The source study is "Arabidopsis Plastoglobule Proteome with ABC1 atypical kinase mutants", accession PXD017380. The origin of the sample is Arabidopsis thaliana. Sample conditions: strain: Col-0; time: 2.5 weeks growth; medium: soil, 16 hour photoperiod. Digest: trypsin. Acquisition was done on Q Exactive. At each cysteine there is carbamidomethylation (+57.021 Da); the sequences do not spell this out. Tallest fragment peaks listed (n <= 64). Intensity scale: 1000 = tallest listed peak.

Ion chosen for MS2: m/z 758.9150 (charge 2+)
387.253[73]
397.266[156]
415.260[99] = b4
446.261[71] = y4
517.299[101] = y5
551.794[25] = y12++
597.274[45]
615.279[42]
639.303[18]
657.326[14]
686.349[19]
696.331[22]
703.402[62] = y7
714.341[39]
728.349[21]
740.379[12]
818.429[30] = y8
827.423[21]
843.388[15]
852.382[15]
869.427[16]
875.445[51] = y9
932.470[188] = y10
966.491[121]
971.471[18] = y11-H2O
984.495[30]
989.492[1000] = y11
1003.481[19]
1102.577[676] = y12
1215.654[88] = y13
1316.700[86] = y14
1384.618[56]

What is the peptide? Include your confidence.
VTTIIGGGDSVAAVEK (99%)

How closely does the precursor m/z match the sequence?
By calculation the m/z is 758.9145, which means an error of +0.7 ppm.